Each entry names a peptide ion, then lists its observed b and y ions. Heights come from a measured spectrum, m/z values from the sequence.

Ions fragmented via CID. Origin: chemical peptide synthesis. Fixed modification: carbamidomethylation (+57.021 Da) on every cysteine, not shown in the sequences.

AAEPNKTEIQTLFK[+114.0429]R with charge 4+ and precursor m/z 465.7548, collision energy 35
841.405 <1>[b8] 778.457 <4>[y5] 677.409 <2>[y4] 625.349 <1>[y9^2+] 596.992 <12>[y14^3+] 592.301 <10>[b11^2+]
574.825 <4>[y8^2+] 573.313 <33>[y13^3+] 564.325 <23>[y3] 541.777 <3>[b10^2+] 530.298 <100>[y12^3+] 510.303 <5>[y7^2+]
453.761 <2>[y6^2+] 421.206 <6>[b8^2+] 417.257 <7>[y2] 389.732 <4>[y5^2+] 356.685 <1>[b7^2+] 340.538 <1>[y7^3+]
339.208 <2>[y4^2+] 282.666 <3>[y3^2+] 272.124 <5>[b3] 143.081 <5>[b2]

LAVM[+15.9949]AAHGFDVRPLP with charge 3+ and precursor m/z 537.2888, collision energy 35
900.494 <2>[y8] 748.888 <41>[y14^2+] 747.898 <24>[b14^2+] 713.369 <100>[y13^2+] 696.404 <4>[y6] 691.356 <1>[b13^2+]
663.835 <18>[y12^2+] 642.830 <2>[b12^2+] 590.317 <8>[y11^2+] 581.377 <9>[y5] 554.799 <3>[y10^2+] 519.280 <4>[y9^2+]
515.245 <5>[b10^2+] 482.309 <2>[y4] 457.731 <1>[b9^2+] 431.232 <1>[b4] 355.686 <1>[b7^2+] 284.197 <2>[b3]
185.128 <7>[b2]

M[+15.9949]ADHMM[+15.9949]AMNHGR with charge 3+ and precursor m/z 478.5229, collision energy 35
643.763 <50>[y11^2+] 630.225 <25>[b11^2+] 614.283 <50>[y5] 608.244 <100>[y10^2+] 602.206 <25>[b5] 601.714 <12>[b10^2+]
550.731 <88>[y9^2+] 483.242 <25>[y4] 471.166 <12>[b4] 416.681 <25>[y7^2+] 410.643 <12>[b7^2+] 375.124 <25>[b6^2+]
369.199 <38>[y3] 343.164 <12>[y6^2+] 232.140 <25>[y2] 219.080 <12>[b2]

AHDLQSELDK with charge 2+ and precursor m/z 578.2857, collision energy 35
1009.458 <13>[b9] 947.468 <100>[y8] 894.432 <6>[b8] 832.441 <25>[y7] 781.348 <5>[b7] 719.357 <12>[y6]
652.305 <2>[b6] 591.298 <10>[y5] 565.273 <8>[b5] 542.767 <41>[y9^2+] 505.233 <1>[b9^2+] 504.266 <4>[y4]
437.214 <6>[b4] 375.224 <8>[y3] 324.130 <13>[b3] 262.140 <5>[y2] 209.103 <30>[b2]

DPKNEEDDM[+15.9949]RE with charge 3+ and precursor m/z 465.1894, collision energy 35
828.337 <5>[b7] 810.293 <4>[y6] 713.310 <19>[b6] 681.251 <84>[y5] 639.767 <8>[y10^2+] 623.754 <20>[b10^2+]
591.241 <32>[y9^2+] 584.267 <19>[b5] 566.224 <54>[y4] 545.703 <6>[b9^2+] 527.193 <5>[y8^2+] 472.186 <4>[b8^2+]
470.172 <2>[y7^2+] 455.225 <8>[b4] 451.197 <27>[y3] 414.672 <76>[b7^2+] 405.650 <31>[y6^2+] 357.159 <100>[b6^2+]
341.182 <35>[b3] 304.162 <14>[y2] 292.637 <9>[b5^2+] 283.616 <14>[y4^2+] 226.102 <2>[y3^2+] 213.087 <6>[b2]
148.060 <2>[y1]

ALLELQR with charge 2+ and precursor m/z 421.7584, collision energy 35
668.398 <8>[b6] 658.388 <100>[y5] 545.304 <43>[y4] 540.339 <8>[b5] 427.255 <3>[b4] 416.262 <22>[y3]
386.240 <8>[y6^2+] 329.698 <37>[y5^2+] 303.178 <12>[y2] 298.213 <15>[b3] 185.128 <35>[b2] 175.119 <12>[y1]

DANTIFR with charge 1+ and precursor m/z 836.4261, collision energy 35
721.399 <100>[y6] 650.362 <2>[y5] 536.319 <2>[y4] 515.246 <1>[b5] 435.271 <2>[y3] 402.162 <5>[b4]
322.187 <2>[y2]

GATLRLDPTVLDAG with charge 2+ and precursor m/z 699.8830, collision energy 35
1252.690 <1>[b12] 1137.663 <13>[b11] 1024.579 <45>[b10] 925.510 <5>[b9] 900.467 <1>[y9] 824.462 <2>[b8]
787.383 <3>[y8] 727.410 <27>[b7] 672.356 <18>[y7] 662.367 <100>[b13^2+] 626.848 <54>[b12^2+] 612.383 <6>[b6]
569.335 <16>[b11^2+] 512.793 <17>[b10^2+] 499.299 <3>[b5] 474.256 <2>[y5] 375.187 <11>[y4] 262.103 <2>[y3]

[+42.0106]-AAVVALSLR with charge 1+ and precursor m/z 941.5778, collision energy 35
828.530 <27>[y8] 767.466 <6>[b8] 757.493 <8>[y7] 658.425 <9>[y6] 654.382 <31>[b7] 567.350 <21>[b6]
559.356 <8>[y5] 488.319 <15>[y4] 454.266 <84>[b5] 383.229 <100>[b4] 375.235 <6>[y3] 288.203 <1>[y2]
284.160 <41>[b3]

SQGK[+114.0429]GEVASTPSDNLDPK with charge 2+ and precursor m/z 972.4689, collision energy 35
1700.772 <100>[b16] 1585.745 <6>[b15] 1429.681 <18>[y14] 1372.659 <4>[y13] 1358.618 <9>[b13] 1243.591 <17>[b12]
1156.559 <1>[b11] 1144.548 <38>[y11] 1073.511 <32>[y10] 1059.506 <38>[b10] 986.479 <15>[y9] 958.459 <10>[b9]
899.416 <2>[b17^2+] 885.431 <64>[y8] 871.427 <26>[b8] 864.924 <24>[y16^2+] 850.890 <11>[b16^2+] 836.413 <4>[y15^2+]
800.390 <26>[b7] 788.378 <2>[y7] 701.346 <10>[y6] 686.833 <1>[y13^2+] 622.299 <2>[b12^2+] 586.320 <12>[y5]
572.279 <2>[b5] 515.257 <6>[b4] 359.193 <2>[y3]

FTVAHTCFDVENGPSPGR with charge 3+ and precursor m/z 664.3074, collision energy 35
1478.637 <4>[b13] 1421.615 <2>[b12] 1307.573 <9>[b11] 1178.530 <13>[b10] 1079.462 <14>[b9] 1027.480 <1>[y10]
964.435 <7>[b8] 922.423 <3>[y17^2+] 912.453 <3>[y9] 908.902 <2>[b17^2+] 880.391 <3>[b16^2+] 871.899 <8>[y16^2+]
831.865 <37>[b15^2+] 822.365 <9>[y15^2+] 817.366 <7>[b7] 813.385 <28>[y8] 788.348 <5>[b14^2+] 786.847 <3>[y14^2+]
739.822 <93>[b13^2+] 718.317 <3>[y13^2+] 711.311 <55>[b12^2+] 684.342 <50>[y7] 667.793 <5>[y12^2+] 657.336 <3>[b6]
654.290 <57>[b11^2+] 589.769 <56>[b10^2+] 587.778 <6>[y11^2+] 570.299 <66>[y6] 556.288 <5>[b5] 540.234 <29>[b9^2+]
514.244 <34>[y10^2+] 513.278 <100>[y5] 482.721 <4>[b8^2+] 456.730 <4>[y9^2+] 419.229 <3>[b4] 416.225 <10>[y4]
409.187 <3>[b7^2+] 407.196 <5>[y8^2+] 342.675 <13>[y7^2+] 329.193 <57>[y3] 285.653 <2>[y6^2+] 257.143 <22>[y5^2+]
249.123 <4>[b2] 232.140 <2>[y2]

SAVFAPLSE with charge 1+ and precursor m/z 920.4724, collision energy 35
833.440 <6>[y8] 773.419 <38>[b8] 762.403 <6>[y7] 686.387 <20>[b7] 663.335 <15>[y6] 573.303 <2>[b6]
516.266 <17>[y5] 476.250 <9>[b5] 445.229 <100>[y4]